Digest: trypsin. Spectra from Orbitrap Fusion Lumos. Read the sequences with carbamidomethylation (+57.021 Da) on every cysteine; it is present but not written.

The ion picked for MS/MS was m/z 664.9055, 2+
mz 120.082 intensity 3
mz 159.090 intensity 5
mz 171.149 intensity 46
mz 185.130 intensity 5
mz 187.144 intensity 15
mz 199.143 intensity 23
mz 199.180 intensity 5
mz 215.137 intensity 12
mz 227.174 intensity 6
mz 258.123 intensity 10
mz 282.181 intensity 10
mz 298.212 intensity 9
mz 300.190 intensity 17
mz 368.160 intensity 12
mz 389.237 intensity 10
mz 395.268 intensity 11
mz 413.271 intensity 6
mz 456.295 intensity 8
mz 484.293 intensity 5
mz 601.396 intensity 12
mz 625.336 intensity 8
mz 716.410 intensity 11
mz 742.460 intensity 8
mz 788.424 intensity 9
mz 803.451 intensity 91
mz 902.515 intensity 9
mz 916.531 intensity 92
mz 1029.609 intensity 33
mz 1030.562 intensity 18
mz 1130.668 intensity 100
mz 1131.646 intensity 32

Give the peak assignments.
[(171.15, "a2"), (187.14, "int TL-CO"), (199.14, "b2"), (199.18, "int LI-CO"), (215.14, "int TL"), (227.17, "int LI"), (282.18, "b3-H2O"), (300.19, "b3"), (389.24, "y3"), (395.27, "b4-H2O"), (413.27, "b4"), (601.40, "y5"), (716.41, "y6"), (803.45, "y7"), (916.53, "y8"), (1029.61, "y9"), (1130.67, "y10")]

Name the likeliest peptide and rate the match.
VVTLISDLVLEK
Estimated confidence: 0.99
Lower-ranked matches: none